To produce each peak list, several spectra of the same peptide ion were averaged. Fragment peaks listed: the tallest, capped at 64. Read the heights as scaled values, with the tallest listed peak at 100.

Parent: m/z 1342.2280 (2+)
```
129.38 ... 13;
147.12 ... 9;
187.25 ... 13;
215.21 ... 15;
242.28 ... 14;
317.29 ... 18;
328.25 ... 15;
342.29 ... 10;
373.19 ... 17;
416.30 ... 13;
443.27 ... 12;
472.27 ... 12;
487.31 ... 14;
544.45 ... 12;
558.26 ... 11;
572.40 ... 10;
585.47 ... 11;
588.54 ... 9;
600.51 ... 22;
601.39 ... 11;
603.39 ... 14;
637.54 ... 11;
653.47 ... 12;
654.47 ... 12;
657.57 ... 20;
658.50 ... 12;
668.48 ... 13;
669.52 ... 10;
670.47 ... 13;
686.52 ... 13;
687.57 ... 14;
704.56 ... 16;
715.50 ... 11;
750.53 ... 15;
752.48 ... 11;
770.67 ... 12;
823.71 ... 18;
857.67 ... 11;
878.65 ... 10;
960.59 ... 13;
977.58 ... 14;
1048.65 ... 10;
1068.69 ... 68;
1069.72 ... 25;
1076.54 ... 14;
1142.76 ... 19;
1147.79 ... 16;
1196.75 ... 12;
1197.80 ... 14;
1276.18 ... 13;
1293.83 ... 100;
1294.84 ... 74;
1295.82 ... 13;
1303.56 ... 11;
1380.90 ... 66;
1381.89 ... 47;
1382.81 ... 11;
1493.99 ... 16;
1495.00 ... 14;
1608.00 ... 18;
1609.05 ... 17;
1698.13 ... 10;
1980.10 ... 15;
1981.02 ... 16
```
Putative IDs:
- TLLQM(+15.99)TPFQNISPGAPNSLLQVAVK | 0.99
Modifications: oxidation on M5 | Molecular formula: C120H199N31O36S | Calculated monoisotopic mass: 2682.4415 Da | Bond coverage: 17 of 24 | Residues whose order the peaks leave open: T1-L2, Q4-M5, P7-Q9, G14-A15, P16-N17, A23-V24
Annotated peaks:
y1: 147.12
a2: 187.25
b2: 215.21
y3: 317.29
b3: 328.25
y4: 416.30
y5: 544.45
b5-H2O: 585.47
b5: 603.39
y6: 657.57
b6-H2O: 686.52
b6: 704.56
y7-H2O: 752.48
y7: 770.67
y8: 857.67
a9: 1048.65
y10: 1068.69
y10 13C: 1069.72
b9: 1076.54
y12: 1196.75
y13: 1293.83
y13 13C: 1294.84
y14: 1380.90
y14 13C: 1381.89
y15: 1493.99
y15 13C: 1495.00
y16: 1608.00
y16 13C: 1609.05
y19: 1980.10
y19 13C: 1981.02

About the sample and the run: Sampled organism(s): Zea mays. Fragmentation used: HCD. Fragment m/z values are accurate only to about 0.5.